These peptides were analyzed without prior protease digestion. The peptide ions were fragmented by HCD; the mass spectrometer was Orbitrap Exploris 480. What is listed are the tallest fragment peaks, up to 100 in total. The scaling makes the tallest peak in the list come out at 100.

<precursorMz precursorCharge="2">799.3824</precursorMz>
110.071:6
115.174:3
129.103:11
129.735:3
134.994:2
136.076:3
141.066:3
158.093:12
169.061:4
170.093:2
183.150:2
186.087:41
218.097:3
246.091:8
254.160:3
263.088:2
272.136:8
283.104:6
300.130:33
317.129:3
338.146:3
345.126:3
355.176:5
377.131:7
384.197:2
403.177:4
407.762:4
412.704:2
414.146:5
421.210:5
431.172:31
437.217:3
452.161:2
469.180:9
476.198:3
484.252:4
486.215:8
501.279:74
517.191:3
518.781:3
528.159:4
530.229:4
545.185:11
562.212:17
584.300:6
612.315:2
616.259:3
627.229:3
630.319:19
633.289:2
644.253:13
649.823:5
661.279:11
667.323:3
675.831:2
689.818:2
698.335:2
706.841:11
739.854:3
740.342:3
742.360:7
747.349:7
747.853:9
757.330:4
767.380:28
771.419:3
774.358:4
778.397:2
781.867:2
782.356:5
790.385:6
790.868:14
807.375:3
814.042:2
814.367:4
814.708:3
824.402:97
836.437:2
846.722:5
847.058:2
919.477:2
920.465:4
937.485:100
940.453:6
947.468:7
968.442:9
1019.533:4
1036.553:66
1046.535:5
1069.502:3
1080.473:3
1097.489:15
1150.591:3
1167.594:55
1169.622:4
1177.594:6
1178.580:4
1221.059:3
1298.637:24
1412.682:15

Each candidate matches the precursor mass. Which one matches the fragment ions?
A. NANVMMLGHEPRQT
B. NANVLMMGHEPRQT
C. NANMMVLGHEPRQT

C, i.e. NANMMVLGHEPRQT. Per candidate, the matched b and y ions number 20 for A, 17 for B and 25 for C.

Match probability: 0.99
Ion assignments:
immonium H 110.071
a2 158.093
b2-NH3 169.061
b2 186.087
NM-CO internal 218.097
NM internal 246.091
PR internal 254.160
MM internal 263.088
a3 272.136
b3-NH3 283.104
b3 300.130
ANM internal 317.129
NMM internal 377.131
a4 403.177
y7++ 412.704
b4-NH3 414.146
b4 431.172
LGHE internal 437.217
NMMV internal 476.198
y4-NH3 484.252
y4 501.279
y9++ 518.781
b5-NH3 545.185
b5 562.212
y10++ 584.300
y5-H2O 612.315
y5 630.319
a6 633.289
b6-NH3 644.253
y11++ 649.823
b6 661.279
b12++ 675.831
y12-NH3++ 698.335
y12++ 706.841
b13++ 739.854
y13++ 742.360
b7-NH3 757.330
y6 767.380
b7 774.358
prec-H2O++ 790.385
prec-NH3++ 790.868
y7-NH3 807.375
b8-NH3 814.367
y7 824.402
y8-H2O 919.477
y8-NH3 920.465
y8 937.485
a9 940.453
b9 968.442
y9-NH3 1019.533
y9 1036.553
b10 1097.489
y10 1167.594
y11 1298.637
y12 1412.682